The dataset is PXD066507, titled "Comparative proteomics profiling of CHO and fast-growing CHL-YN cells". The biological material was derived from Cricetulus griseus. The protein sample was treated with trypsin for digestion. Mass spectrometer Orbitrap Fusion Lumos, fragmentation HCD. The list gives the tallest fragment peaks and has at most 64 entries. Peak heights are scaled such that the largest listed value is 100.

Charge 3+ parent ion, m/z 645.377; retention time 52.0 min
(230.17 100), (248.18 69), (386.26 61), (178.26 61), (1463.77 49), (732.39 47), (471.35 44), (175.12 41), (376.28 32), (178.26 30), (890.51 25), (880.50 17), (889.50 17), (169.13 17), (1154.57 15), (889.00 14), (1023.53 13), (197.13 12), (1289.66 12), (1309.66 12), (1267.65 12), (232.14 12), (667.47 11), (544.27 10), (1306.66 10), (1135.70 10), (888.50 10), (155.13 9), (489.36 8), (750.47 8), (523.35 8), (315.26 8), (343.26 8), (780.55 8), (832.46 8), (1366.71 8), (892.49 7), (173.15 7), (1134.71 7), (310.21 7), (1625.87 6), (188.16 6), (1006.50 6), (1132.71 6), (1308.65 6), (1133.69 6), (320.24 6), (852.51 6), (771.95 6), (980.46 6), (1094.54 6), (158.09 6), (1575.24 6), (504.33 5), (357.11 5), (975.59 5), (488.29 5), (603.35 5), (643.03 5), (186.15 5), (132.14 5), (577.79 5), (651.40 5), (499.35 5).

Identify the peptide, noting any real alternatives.
IK[+229.1629]PVLMMNK[+229.1629]MDR
Estimated probability: 99%

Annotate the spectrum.
y1-NH3 158.09 | y1 175.12 | cleaved tag 230.17 | int. PVL 310.21 | b2 471.35 | y7++ 577.79 | int. MNK[+229.1629] 603.35 | b4 667.47 | y10++ 732.39 | b5 780.55 | b11++ 880.50 | y5 892.49 | y6-NH3 1006.50 | y6 1023.53 | y7 1154.57 | y8 1267.65 | y9 1366.71 | y10 1463.77

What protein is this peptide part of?
Elongation factor 2 (EEF2, P09445), residues 151 to 162; number of other genes with the same peptide: 3.